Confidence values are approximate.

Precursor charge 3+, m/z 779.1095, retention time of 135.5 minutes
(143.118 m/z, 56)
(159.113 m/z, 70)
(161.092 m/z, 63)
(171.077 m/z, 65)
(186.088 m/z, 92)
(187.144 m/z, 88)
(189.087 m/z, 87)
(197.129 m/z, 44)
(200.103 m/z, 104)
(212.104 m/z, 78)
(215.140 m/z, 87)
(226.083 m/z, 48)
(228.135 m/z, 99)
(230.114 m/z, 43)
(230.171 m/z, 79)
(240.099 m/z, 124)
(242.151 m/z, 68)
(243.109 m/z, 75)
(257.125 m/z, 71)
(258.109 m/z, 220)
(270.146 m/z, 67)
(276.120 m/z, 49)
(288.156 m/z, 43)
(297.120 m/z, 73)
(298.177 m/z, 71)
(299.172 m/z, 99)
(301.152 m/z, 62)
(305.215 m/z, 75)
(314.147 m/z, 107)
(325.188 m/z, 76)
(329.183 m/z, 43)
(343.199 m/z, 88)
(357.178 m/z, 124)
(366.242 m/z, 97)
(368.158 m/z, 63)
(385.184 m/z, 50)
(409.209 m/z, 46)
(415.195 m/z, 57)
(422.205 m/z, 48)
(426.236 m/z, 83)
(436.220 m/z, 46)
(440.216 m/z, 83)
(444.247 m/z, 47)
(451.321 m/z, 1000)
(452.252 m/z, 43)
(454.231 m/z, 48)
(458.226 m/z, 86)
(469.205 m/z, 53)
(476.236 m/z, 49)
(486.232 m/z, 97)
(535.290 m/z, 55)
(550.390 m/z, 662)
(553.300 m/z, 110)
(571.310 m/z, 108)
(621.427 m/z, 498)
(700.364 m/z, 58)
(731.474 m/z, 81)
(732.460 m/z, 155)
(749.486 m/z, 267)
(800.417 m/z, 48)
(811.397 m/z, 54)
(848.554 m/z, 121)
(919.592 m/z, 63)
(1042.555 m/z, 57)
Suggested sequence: TSSVTLQTITAQNAAVQAVK(tmtpro)
P(correct): 0.90
Molecular formula: C94[13C]7H176N26[15N]2O34
Mass error: -0.5 ppm
Explained intensity: 77%
Backbone bonds with an ion: 9 of 19
From protein: MICOS complex subunit Mic60 (Immt, Q8CAQ8)
Taxon: Mus musculus
Observed mass: 2334.307 Da
Marked peaks: {"a2": 161.092, "b2-18": 171.077, "internal NA": 186.088, "internal TL-28": 187.144, "b2": 189.087, "internal TL-18": 197.129, "internal AQ": 200.103, "internal QT-18": 212.104, "internal TL": 215.140, "internal VQ": 228.135, "internal QT": 230.114, "internal LQ": 242.151, "internal QN": 243.109, "internal NAA": 257.125, "b3-18": 258.109, "internal SVT-18": 270.146, "b3": 276.120, "internal SVT": 288.156, "internal AVQ": 299.172, "internal TAQ": 301.152, "intact tag": 305.215, "internal AQN": 314.147, "internal TLQ-18": 325.188, "internal TLQ": 343.199, "b4-18": 357.178, "internal AQNA": 385.184, "internal TAQN": 415.195, "internal TLQT": 444.247, "y1": 451.321, "b5-18": 458.226, "b5": 476.236, "y2": 550.390, "b6-18": 571.310, "y3": 621.427, "y4-18": 731.474, "y4-17": 732.460, "y4": 749.486, "b8-18": 800.417, "y5": 848.554, "y6": 919.592}

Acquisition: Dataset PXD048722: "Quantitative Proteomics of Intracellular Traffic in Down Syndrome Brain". In terms of species, the sample is from Mus musculus. Recorded for this sample: strain: Ts65Dn x B6C3F1 offspring; material: cerebral cortex synaptic fraction; extract: Triton-insoluble synaptic fraction. Digestion protease: trypsin. The data come from Orbitrap Fusion.